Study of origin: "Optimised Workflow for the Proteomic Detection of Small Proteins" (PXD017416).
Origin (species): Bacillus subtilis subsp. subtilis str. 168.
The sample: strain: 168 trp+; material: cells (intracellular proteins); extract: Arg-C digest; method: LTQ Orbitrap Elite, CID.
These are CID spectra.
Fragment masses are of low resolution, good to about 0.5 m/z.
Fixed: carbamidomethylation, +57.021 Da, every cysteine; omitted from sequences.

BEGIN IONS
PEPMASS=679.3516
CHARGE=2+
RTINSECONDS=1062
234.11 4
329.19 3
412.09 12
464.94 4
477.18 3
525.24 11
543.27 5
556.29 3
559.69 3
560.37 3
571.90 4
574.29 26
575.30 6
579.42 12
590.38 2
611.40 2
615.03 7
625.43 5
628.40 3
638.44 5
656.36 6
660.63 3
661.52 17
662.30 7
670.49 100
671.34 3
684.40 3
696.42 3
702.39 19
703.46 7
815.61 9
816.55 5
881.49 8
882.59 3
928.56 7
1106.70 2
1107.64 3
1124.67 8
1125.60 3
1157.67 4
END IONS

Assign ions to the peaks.
  234.11 y2+
  477.18 y4+
  574.29 y5+
  702.39 y6+
  815.61 y7+
  928.56 y8+
  464.94 y8++
  1157.67 y11+
  579.42 y11++
  615.03 y12++
  543.27 b6+
  656.36 b7+
  881.49 b9+
  1124.67 b11+
  556.29 y5-H2O+
  684.40 y6-H2O+
  412.09 b5-H2O+
  525.24 b6-H2O+
  638.44 b7-H2O+
  1106.70 b11-H2O+
  1107.64 b11-NH3+
  628.40 a7+
  670.49 parent-H2O++
  575.30 y5+ 13C
  703.46 y6+ 13C
  816.55 y7+ 13C
  882.59 b9+ 13C
  1125.60 b11+ 13C

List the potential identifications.
#1 EAGGDLIKPNESK 0.99

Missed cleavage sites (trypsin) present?
No site was missed.

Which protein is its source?
Dipeptide-binding protein DppE (dppE, P26906), residues 358 to 370.

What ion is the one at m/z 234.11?
That's y2+ at m/z 234.11, in other words the last 2 residues (SK), charge 1+.

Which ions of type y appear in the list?
y2, y4, y5, y6, y7, y8, y11 and y12.